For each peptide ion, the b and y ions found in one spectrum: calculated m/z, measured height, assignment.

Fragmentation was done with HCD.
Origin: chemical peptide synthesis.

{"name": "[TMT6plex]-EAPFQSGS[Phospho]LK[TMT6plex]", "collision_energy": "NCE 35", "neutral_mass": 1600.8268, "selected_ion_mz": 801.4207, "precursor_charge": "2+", "peaks": [[359.213,91,"b1"],[376.276,57,"y1"],[430.250,100,"b2"],[489.360,31,"y2"],[527.303,10,"b3"],[674.371,17,"b4"],[802.430,76,"b5"],[889.462,9,"b6"],[946.483,3,"b7"]]}

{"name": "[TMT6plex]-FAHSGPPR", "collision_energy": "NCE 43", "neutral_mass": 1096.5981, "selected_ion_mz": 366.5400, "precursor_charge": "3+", "peaks": [[175.119,23,"y1"],[185.116,2,"y3(2+)"],[272.172,16,"y2"],[293.171,4,"b3(2+)"],[336.687,2,"b4(2+)"],[365.198,2,"b5(2+)"],[369.224,9,"y3"],[377.239,100,"b1"],[426.246,17,"y4"],[448.276,57,"b2"],[513.278,20,"y5"],[585.335,1,"b3"],[650.337,1,"y6"]]}

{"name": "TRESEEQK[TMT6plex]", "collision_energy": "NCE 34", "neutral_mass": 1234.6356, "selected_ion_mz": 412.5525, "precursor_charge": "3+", "peaks": [[258.156,13,"b2"],[376.276,100,"y1"],[387.199,13,"b3"],[474.231,28,"b4"],[504.334,28,"y2"],[603.273,47,"b5"],[633.377,5,"y3"],[732.316,17,"b6"]]}

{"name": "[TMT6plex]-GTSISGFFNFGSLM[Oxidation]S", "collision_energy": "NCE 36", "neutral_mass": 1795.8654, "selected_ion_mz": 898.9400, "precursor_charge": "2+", "peaks": [[253.085,68,"y2"],[287.192,3,"b1"],[366.169,18,"y3"],[388.239,9,"b2"],[475.271,28,"b3"],[588.355,49,"b4"],[675.387,36,"b5"],[732.409,61,"b6"],[879.477,100,"b7"],[1026.546,44,"b8"],[1140.589,56,"b9"],[1287.657,10,"b10"],[1344.679,5,"b11"],[1431.711,10,"b12"]]}